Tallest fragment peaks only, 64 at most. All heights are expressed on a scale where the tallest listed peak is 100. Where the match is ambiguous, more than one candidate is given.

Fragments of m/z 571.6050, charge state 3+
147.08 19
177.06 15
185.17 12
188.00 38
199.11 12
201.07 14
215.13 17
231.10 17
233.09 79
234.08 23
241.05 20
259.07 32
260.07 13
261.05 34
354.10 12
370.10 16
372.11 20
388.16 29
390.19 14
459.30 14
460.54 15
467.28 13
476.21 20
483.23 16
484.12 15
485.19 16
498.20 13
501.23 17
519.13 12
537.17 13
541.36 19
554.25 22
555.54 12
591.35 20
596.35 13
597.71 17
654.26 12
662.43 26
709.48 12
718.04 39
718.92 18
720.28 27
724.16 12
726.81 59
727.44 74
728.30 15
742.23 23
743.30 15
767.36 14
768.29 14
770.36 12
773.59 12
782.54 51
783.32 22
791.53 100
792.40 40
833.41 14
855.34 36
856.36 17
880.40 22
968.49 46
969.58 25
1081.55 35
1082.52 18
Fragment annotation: none made
Best candidate: none found

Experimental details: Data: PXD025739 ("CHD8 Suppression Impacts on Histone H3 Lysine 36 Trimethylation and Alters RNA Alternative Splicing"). Sample origin: Homo sapiens. Sample details: strain: iPSC-derived neural progenitor line GM8330-8; material: nuclear fraction; treatment: CHD8 immunoprecipitation (antibody NB100-60417, N-terminal); extract: co-immunoprecipitate, in-gel trypsin digest. The protease here was trypsin. Fragment spectra were generated by HCD and measured on Orbitrap Fusion. Expect fragment mass errors of up to 0.5 m/z.